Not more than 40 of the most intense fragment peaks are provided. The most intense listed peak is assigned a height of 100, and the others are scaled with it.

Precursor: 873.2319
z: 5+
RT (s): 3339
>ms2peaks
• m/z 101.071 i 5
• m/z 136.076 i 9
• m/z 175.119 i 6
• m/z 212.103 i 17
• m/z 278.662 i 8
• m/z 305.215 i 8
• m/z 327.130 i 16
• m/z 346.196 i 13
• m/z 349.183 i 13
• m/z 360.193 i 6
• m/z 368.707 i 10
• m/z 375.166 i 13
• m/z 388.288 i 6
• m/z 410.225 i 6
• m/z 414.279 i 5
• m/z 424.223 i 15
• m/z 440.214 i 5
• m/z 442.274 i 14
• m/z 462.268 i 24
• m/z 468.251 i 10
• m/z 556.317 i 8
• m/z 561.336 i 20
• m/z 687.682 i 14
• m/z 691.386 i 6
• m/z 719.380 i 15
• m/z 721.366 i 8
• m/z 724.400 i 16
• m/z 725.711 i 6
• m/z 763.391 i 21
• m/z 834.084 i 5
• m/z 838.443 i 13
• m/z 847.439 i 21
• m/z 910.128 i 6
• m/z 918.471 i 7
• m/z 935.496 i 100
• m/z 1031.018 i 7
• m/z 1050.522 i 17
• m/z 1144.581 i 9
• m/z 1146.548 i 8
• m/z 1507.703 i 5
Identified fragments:
  175.119 y1+ +R
  349.183 y3+ +SS
  462.268 y4+ +L
  561.336 y5+ +V
  724.400 y6+ +Y
  838.443 y7+ +N
  935.496 y8+ +P
  468.251 y8++
  1050.522 y9+ +D
  1507.703 y14+
  442.274 b1+ +(tmtpro)-H
  556.317 b3+ +GG
  278.662 b3++
  719.380 b4+ +Y
  360.193 b4++
  847.439 b5+ +Q
  424.223 b5++
  1146.548 b8+ +PSD
  1031.018 b13++
  687.682 b13+++
  1144.581 b15++ +LN
  763.391 b15+++
  834.084 b17+++ +PD
  918.471 y8-NH3+
  414.279 a1+
  691.386 a4+
  212.103 int(NP)
  327.130 int(NPD)
  375.166 int(PNY)
  440.214 int(DLNP)
  101.071 immonium Q
  136.076 immonium Y
  305.215 tag ion
Matches:
#1 (tmtpro)-HGGYQPSDEHK(tmtpro)TDLNPDNLQGGDDLDPNYVLSSR (prob. 0.99)
Elemental formula: C174[13C]14H287N49[15N]4O66
Explained intensity: 89%
Bonds covered: 17 of 33
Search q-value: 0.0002
Source protein: Creatine kinase B-type (Ckb, Q04447)
Position in protein: 97-130

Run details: The biological source of the sample is Mus musculus. Sample conditions: material: heart. Enzymatic digestion was performed using trypsin. Instrument: Orbitrap Fusion Lumos, HCD.